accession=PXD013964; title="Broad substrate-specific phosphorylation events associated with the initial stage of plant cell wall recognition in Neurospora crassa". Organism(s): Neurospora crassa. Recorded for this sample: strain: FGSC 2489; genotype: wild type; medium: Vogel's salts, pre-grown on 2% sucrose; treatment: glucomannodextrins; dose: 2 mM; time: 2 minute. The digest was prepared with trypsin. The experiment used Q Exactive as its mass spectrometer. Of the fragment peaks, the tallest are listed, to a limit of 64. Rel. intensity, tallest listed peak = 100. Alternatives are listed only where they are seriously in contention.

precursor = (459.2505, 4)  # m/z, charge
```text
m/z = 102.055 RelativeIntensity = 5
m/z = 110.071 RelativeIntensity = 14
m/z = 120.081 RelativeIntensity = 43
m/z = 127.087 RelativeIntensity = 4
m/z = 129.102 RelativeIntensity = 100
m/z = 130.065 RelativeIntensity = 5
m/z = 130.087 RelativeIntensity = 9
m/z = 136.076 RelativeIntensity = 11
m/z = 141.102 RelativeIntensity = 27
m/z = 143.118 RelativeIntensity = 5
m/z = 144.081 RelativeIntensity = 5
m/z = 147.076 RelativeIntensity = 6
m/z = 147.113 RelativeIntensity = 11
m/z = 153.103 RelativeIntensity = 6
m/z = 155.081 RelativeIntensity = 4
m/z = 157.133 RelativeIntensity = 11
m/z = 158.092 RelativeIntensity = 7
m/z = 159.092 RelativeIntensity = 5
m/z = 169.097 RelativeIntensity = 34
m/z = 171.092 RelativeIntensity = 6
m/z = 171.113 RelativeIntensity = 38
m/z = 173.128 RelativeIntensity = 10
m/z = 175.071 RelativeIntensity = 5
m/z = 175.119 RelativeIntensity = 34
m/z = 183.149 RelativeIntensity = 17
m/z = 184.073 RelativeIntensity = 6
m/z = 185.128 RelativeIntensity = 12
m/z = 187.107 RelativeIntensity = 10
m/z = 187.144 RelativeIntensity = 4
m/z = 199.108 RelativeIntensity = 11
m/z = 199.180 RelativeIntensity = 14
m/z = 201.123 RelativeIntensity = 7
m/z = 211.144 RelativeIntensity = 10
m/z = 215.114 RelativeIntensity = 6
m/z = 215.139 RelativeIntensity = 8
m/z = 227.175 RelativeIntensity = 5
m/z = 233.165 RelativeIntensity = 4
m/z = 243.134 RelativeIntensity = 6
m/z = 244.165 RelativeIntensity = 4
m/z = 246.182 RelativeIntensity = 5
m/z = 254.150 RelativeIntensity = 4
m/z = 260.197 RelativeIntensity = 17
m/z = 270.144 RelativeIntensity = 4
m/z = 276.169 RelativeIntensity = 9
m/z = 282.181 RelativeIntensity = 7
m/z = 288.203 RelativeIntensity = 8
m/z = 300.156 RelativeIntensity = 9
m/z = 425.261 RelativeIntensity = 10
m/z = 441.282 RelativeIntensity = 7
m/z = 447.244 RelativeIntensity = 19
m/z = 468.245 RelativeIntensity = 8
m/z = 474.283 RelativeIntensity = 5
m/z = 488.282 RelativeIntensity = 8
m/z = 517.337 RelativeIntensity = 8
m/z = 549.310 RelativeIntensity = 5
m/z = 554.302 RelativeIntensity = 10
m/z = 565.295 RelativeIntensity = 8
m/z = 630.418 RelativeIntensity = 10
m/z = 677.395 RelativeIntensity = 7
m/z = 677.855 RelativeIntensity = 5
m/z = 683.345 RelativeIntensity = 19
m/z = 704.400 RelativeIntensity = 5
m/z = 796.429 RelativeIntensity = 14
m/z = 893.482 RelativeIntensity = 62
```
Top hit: TPPALADFKPLEEHLR
Assignment confidence: 99%
Close rivals: none close
Chemical formula: C84H132N22O24 | Mass error: -3.0 ppm | Explained intensity: 41% | Bond coverage: 9 of 15 | Protein's organism: Neurospora crassa | Precursor neutral mass: 1832.973 Da | Residues the ladder does not order: T1-P2, P3-L5, A6-K9
Ions assigned:
m/z 893.482: y7
m/z 120.081: immonium F
m/z 171.113: a2
m/z 175.119: y1
m/z 447.244: y7++
m/z 683.345: y5
m/z 110.071: immonium H
m/z 796.429: y6
m/z 199.108: b2
m/z 554.302: y4
m/z 425.261: y3
m/z 300.156: internal LAD
m/z 468.245: internal PALAD
m/z 288.203: y2
m/z 565.295: internal PPALAD
m/z 282.181: internal PAL
m/z 158.092: y1-NH3
m/z 102.055: immonium E
m/z 677.855: y11++